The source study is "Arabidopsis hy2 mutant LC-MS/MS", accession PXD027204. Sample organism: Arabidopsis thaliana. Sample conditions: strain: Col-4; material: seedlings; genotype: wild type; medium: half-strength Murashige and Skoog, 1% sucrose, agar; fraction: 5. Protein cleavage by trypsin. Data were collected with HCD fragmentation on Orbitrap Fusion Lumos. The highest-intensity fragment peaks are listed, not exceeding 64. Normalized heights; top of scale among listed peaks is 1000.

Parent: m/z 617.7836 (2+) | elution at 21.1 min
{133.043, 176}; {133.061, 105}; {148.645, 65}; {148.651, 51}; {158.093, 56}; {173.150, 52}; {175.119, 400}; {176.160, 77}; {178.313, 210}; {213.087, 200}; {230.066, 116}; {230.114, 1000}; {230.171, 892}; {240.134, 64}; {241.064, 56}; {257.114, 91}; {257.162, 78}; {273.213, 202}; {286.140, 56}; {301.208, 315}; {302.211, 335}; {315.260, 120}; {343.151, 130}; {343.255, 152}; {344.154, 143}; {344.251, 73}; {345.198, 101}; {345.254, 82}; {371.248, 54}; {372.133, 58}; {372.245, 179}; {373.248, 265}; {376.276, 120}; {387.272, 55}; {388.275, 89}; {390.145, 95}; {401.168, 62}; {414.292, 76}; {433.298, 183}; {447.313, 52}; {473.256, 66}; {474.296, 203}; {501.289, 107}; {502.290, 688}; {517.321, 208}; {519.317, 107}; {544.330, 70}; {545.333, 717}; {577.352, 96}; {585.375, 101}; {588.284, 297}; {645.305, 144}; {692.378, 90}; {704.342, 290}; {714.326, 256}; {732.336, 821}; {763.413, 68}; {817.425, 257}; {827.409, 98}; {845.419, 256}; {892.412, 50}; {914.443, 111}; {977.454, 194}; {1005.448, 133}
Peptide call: [TMT6plex]-DQDGSIC[Carbamidomethyl]PN
Probability: 99%
Elemental formula: C46[13C]4H80N13[15N]O20S | Precursor error: +2.3 ppm | Matched intensity: 45% | Cleavages seen: 8 of 8 | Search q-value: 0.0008 | Precursor neutral mass: 1233.553 Da | Termini: one end was not made by the enzyme | Order not fixed by the main ion series: none
Ion assignments: imm. C(cam) (133.043), y1 (133.061), y2-NH3 (213.087), y2 (230.114), whole tag (230.171), b1 (345.198), y3-H2O (372.133), y3 (390.145), b2 (473.256), b3 (588.284), b4 (645.305), a5 (704.342), b5-H2O (714.326), b5 (732.336), a6 (817.425), b6-H2O (827.409), b6 (845.419), a7 (977.454), b7 (1005.448)